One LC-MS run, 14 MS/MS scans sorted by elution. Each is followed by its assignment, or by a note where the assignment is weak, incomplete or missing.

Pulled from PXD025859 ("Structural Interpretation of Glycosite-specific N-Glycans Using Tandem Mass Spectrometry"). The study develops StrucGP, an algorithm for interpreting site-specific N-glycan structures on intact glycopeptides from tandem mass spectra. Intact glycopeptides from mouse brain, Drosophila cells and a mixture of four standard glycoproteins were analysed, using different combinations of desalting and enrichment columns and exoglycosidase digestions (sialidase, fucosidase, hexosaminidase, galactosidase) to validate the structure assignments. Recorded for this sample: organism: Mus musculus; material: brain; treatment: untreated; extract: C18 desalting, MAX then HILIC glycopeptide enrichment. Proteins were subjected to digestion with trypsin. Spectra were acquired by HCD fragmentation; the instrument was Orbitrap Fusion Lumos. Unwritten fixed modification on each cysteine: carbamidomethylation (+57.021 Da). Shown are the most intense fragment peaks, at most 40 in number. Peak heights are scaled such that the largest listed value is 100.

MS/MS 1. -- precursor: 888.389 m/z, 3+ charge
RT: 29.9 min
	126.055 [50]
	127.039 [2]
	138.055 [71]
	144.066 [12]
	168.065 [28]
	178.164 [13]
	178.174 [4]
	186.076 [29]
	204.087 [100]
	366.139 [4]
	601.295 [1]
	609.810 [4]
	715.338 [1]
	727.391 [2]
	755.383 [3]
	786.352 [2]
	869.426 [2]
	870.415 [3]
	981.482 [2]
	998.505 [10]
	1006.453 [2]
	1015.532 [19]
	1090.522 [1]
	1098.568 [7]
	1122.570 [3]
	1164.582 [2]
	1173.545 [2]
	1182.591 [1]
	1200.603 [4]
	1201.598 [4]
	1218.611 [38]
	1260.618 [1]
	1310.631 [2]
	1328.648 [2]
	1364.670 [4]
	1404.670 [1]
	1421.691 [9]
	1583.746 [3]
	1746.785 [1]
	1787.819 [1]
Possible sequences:
* VIYQNHN[Glycan:HexNAc5Hex3Fuc1]K (0.90)
Modified residues: an N-glycan of composition HexNAc5Hex3Fuc1 on N7; Cleavages seen: 2 of 7; Observed mass: 2662.145 Da
Peak labels:
755.38	b6
869.43	b7 +N
786.35	y6-NH3
601.30	b5-NH3
727.39	a6
138.06	HexNAc fragment
144.07	HexNAc fragment
168.07	HexNAc-2H2O
186.08	HexNAc-H2O
204.09	HexNAc
366.14	HexHexNAc
609.81	Y1²⁺
1015.53	Y0
1218.61	Y1
1364.67	Y1+Fuc
1421.69	Y2
1583.75	Y3

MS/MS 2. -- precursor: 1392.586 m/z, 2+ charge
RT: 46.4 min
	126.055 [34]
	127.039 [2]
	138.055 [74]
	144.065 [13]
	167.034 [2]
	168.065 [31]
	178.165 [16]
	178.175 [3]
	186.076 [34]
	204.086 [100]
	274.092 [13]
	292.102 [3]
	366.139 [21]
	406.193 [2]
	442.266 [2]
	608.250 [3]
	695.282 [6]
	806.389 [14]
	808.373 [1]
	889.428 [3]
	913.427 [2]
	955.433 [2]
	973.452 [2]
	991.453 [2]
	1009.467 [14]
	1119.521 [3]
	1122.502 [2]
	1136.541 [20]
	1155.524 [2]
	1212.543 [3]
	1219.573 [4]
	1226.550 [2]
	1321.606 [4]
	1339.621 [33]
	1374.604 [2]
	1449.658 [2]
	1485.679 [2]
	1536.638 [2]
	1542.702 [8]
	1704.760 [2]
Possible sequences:
* ITNISSDDSGK with an N-glycan of about 1648 Da, composition not settled (0.90)
Observed mass: 2783.157 Da
Peak labels:
406.19	y4
608.25	y6 +SD
695.28	y7 +S
808.37	y8 +I
442.27	b4
138.06	HexNAc fragment
144.07	HexNAc fragment
168.07	HexNAc-2H2O
186.08	HexNAc-H2O
204.09	HexNAc
366.14	HexHexNAc
1136.54	Y0
1339.62	Y1
1485.68	Y1+Fuc
1542.70	Y2
1704.76	Y3

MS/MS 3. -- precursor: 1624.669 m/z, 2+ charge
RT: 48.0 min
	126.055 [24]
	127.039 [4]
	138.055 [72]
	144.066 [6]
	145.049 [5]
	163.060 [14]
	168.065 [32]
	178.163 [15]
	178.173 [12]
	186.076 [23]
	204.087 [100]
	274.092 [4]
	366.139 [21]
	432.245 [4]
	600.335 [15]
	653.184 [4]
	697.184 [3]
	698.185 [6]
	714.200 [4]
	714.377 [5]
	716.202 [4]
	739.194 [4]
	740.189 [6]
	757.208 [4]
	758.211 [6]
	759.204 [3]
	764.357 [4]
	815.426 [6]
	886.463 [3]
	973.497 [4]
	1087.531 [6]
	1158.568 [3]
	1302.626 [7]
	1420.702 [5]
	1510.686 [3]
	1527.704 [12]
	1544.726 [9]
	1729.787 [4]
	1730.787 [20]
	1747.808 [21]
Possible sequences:
* QNGSANSATNPAGLDK plus an N-glycan near 1703 Da; its composition is open, taking the precursor as the M+1 isotope peak (0.90)
Observed mass: 3247.323 Da
Peak labels:
432.25	y4
600.34	y6 +PA
714.38	y7 +N
815.43	y8 +T
886.46	y9 +A
973.50	y10 +S
1087.53	y11 +N
1158.57	y12 +A
1302.63	y14 +GS
138.06	HexNAc fragment
144.07	HexNAc fragment
168.07	HexNAc-2H2O
186.08	HexNAc-H2O
204.09	HexNAc
366.14	HexHexNAc
1544.73	Y0
1747.81	Y1

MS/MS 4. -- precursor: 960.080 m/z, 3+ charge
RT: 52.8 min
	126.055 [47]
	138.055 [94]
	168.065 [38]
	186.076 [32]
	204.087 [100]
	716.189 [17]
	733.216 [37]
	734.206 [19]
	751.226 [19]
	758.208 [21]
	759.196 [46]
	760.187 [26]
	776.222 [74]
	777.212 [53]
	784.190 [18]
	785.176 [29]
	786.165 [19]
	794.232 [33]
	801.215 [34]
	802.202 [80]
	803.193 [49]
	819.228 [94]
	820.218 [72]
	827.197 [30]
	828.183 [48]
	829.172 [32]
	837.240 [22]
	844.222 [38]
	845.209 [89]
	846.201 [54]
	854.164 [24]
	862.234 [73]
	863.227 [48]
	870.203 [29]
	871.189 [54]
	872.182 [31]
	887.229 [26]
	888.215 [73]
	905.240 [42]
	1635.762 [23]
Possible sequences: no reliable match
Observed mass: 2877.218 Da

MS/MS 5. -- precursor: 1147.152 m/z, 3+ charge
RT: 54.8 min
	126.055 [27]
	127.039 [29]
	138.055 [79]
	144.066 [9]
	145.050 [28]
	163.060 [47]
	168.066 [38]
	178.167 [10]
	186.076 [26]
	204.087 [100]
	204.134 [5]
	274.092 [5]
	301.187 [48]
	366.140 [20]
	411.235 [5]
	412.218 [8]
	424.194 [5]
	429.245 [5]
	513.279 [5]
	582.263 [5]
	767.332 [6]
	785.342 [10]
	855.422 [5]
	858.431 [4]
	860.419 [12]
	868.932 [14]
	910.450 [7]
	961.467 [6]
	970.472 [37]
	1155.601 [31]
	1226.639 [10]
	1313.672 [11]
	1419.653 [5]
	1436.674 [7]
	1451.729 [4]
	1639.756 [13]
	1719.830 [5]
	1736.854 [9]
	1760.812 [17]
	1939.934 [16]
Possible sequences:
* TAN[Glycan:HexNAc2Hex8]HSAPSLENSVQPGK (0.90)
Modified residues: an N-glycan of composition HexNAc2Hex8 on N3; Cleavages seen: 7 of 16; Observed mass: 3438.434 Da
Peak labels:
204.13	y2 +GK
301.19	y3 +P
429.25	y4 +Q
858.43	y8
1155.60	y11 +PSL
1226.64	y12 +A
1313.67	y13 +S
424.19	b4
582.26	b6 +SA
1436.67	b14
411.24	y4-H2O
412.22	y4-NH3
1419.65	b14-NH3
138.06	HexNAc fragment
144.07	HexNAc fragment
168.07	HexNAc-2H2O
186.08	HexNAc-H2O
204.09	HexNAc
366.14	HexHexNAc
868.93	Y0²⁺
970.47	Y1²⁺
1736.85	Y0
1939.93	Y1

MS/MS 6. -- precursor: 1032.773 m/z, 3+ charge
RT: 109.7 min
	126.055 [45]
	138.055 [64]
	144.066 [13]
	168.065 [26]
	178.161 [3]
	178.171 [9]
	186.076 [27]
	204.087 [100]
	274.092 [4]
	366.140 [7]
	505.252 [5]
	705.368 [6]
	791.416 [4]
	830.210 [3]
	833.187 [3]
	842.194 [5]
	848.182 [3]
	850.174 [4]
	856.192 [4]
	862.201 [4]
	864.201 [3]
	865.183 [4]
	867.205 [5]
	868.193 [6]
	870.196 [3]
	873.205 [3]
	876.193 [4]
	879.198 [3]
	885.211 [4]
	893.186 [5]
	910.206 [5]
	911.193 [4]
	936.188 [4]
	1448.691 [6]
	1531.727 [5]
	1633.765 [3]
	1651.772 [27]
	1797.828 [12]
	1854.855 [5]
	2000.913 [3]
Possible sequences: no peptide assigned
Observed mass: 3095.297 Da

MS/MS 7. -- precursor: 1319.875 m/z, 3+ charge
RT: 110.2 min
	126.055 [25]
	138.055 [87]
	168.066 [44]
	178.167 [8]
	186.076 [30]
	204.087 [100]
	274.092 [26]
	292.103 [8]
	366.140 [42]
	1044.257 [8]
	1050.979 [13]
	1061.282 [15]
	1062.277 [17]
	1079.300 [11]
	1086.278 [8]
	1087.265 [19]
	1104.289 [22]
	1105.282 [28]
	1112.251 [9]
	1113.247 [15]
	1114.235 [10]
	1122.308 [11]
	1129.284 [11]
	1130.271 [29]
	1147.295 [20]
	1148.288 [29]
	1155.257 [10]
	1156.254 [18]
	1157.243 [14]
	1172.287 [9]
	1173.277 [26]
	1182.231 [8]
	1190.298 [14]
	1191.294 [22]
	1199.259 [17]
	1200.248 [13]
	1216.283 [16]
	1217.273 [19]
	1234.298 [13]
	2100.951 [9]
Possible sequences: no confident match
Observed mass: 3956.603 Da

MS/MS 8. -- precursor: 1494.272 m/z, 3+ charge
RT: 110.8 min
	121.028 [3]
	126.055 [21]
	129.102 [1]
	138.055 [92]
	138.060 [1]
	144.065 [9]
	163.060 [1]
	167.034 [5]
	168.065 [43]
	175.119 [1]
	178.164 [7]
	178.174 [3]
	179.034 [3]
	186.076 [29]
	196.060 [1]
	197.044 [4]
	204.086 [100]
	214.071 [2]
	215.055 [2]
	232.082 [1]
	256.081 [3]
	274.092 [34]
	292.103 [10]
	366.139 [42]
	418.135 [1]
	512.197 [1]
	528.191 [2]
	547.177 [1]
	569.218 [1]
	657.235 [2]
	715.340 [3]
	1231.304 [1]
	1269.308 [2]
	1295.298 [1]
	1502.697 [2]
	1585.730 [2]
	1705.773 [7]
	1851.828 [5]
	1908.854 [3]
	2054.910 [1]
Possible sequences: unknown
Observed mass: 4479.794 Da

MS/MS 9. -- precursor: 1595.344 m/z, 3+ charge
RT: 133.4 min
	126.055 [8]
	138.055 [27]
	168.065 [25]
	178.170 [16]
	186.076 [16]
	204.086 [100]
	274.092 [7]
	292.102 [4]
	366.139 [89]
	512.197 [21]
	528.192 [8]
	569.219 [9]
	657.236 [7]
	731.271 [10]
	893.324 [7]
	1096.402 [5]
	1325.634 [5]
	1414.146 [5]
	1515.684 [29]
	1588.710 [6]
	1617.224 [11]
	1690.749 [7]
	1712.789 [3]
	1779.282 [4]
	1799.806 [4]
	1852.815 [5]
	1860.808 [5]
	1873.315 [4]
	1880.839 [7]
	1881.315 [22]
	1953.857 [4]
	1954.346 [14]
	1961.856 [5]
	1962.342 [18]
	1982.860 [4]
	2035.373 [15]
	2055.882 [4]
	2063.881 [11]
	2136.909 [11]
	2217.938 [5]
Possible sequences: unidentified
Observed mass: 4783.010 Da

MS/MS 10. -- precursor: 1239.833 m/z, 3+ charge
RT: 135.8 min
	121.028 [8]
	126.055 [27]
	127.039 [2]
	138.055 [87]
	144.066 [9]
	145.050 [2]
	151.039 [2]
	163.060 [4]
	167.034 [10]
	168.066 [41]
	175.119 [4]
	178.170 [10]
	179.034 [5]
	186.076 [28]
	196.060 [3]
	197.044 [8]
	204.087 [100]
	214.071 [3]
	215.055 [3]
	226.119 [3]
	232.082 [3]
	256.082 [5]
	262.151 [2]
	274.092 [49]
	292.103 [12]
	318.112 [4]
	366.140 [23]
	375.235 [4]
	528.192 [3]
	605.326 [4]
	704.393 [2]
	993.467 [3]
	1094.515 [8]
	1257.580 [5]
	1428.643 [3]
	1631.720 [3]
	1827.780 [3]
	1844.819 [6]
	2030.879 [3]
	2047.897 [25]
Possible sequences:
* DAMVGN[Glycan:HexNAc3Hex6NeuAc1]YTCEVTELSR (0.90)
Modified residues: an N-glycan of composition HexNAc3Hex6NeuAc1 on N6; Cleavages seen: 10 of 15; Observed mass: 3716.477 Da
Peak labels:
175.12	y1 +R
262.15	y2 +S
375.24	y3 +L
605.33	y5 +TE
704.39	y6 +V
993.47	y8 +CE
1094.52	y9 +T
1257.58	y10 +Y
1428.64	y12 +GN
318.11	b3 +DAM
138.06	HexNAc fragment
144.07	HexNAc fragment
168.07	HexNAc-2H2O
186.08	HexNAc-H2O
204.09	HexNAc
274.09	NeuAc-H2O
292.10	NeuAc
366.14	HexHexNAc
528.19	Hex2HexNAc
1844.82	Y0
2047.90	Y1

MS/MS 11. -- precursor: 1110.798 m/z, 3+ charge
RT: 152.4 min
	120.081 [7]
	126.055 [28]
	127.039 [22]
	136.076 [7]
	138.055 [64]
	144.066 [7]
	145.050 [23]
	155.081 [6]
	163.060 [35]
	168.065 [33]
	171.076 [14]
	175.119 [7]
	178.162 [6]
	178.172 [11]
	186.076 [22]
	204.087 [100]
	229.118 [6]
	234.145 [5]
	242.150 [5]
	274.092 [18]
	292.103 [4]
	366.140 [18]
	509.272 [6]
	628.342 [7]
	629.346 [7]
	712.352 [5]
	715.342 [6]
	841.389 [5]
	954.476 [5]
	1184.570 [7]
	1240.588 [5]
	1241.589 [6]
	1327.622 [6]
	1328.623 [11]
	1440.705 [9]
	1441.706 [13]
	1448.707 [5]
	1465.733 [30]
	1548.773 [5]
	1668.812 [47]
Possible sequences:
* IDVNSWIENFTK plus an N-glycan near 1865 Da; its composition is open (0.90)
Observed mass: 3329.372 Da
Peak labels:
509.27	y4
229.12	b2 +ID
715.34	b6
138.06	HexNAc fragment
144.07	HexNAc fragment
168.07	HexNAc-2H2O
186.08	HexNAc-H2O
204.09	HexNAc
366.14	HexHexNAc
1465.73	Y0
1668.81	Y1
120.08	imm. F

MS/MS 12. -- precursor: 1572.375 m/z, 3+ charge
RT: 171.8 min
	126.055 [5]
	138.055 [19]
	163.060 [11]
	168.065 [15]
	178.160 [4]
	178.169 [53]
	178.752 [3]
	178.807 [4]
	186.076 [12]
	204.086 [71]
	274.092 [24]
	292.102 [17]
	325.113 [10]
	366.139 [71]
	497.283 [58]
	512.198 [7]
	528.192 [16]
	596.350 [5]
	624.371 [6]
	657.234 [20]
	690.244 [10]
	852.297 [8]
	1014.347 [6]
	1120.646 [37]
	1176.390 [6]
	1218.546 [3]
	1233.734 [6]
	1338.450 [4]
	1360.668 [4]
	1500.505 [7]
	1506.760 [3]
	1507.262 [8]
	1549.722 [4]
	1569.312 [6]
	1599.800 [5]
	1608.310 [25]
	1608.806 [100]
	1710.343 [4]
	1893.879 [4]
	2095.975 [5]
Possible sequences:
* YPQDYQFYIQNFTALPLNTVVPPQR, glycosylated (about 1703 Da of glycan, composition uncertain) (0.90)
Observed mass: 4714.103 Da
Peak labels:
497.28	y4
596.35	y5 +V
1120.65	y10
1233.73	y11 +L
1218.55	b9
138.06	HexNAc fragment
168.07	HexNAc-2H2O
186.08	HexNAc-H2O
204.09	HexNAc
366.14	HexHexNAc
528.19	Hex2HexNAc
1506.76	Y0²⁺
1608.31	Y1²⁺
624.37	int. PLNTVV
1507.26	Y0²⁺ 13C

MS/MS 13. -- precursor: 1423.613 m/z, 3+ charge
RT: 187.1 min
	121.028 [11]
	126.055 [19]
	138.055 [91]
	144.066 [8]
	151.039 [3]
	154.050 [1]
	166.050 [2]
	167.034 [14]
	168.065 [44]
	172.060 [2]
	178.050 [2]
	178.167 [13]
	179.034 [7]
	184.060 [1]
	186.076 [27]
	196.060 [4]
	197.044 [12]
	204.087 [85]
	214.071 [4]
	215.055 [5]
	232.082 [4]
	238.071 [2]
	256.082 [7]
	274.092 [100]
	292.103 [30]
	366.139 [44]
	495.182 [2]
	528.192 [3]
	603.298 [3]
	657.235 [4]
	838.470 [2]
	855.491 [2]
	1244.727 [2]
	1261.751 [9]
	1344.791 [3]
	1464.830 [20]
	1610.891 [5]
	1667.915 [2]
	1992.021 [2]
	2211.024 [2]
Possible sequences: unknown
Observed mass: 4267.817 Da

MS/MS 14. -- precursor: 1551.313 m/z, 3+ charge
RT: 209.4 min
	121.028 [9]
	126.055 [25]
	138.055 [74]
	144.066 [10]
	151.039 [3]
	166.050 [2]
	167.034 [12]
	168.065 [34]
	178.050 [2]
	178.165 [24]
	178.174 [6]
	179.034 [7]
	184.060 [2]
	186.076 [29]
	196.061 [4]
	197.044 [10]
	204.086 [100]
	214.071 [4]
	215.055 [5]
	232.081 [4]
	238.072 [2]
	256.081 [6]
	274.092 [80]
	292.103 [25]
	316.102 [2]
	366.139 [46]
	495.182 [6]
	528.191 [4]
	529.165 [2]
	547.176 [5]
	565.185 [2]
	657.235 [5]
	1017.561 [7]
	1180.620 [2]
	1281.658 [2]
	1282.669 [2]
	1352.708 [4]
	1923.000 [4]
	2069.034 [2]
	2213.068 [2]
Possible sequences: no reliable match
Observed mass: 4650.917 Da